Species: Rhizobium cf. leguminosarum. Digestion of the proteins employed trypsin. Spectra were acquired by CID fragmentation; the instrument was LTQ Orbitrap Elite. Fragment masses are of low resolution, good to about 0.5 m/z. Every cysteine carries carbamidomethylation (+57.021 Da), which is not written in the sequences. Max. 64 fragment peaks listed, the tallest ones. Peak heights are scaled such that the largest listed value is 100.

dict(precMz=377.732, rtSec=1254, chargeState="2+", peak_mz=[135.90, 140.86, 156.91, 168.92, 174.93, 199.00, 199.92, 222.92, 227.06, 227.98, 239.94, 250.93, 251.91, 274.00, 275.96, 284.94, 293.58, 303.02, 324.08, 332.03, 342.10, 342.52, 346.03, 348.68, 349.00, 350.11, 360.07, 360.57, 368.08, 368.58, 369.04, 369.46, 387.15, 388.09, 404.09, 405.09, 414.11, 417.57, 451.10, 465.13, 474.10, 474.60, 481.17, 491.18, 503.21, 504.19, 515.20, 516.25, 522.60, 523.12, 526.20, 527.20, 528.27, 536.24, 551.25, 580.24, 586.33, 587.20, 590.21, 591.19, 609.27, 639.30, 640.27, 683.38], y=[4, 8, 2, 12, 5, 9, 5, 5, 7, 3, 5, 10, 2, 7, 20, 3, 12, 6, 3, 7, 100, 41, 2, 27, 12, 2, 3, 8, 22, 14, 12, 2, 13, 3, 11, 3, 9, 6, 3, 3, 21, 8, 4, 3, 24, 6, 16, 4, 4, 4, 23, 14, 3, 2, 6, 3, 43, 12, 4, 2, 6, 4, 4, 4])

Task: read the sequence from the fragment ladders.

From precursor m/z 377.732 and charge 2+, the neutral mass comes to 753.449 Da.

The y ions, taken from the C-terminus, build up from water plus a proton (19.018):
y1 174.93: +155.91 = R
y2 274.00: +99.07 = V
y3 387.15: +113.15 = L/I
y4 515.20: +128.05 = K/Q
y5 586.33: +71.13 = A
y6 683.38: +97.05 = P
Final y -> MH+: 71.08 = A

We read the b series from the N-terminus, starting from a proton (1.007):
b2 168.92: +167.91 = a mass that would fit A + P
b3 239.94: +71.02 = A
b4 368.08: +128.14 = K/Q
b5 481.17: +113.09 = L/I
b6 580.24: +99.07 = V
Remaining mass between the last b ion and MH+ - H2O: 156.21 = R

The peptide that matches is APAQIVR, with a calculated mass of 753.450 Da. These steps cannot tell L from I or K from Q.

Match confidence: 0.95
Identified fragments: 168.92 is b2, 174.93 is y1, 239.94 is b3, 274.00 is y2, 293.58 is y5^2+, 342.10 is y6^2+, 368.08 is b4, 368.58 is prec-18^2+, 387.15 is y3, 388.09 is y3 isotope, 481.17 is b5, 515.20 is y4, 516.25 is y4 isotope, 580.24 is b6, 586.33 is y5, 587.20 is y5 isotope, 683.38 is y6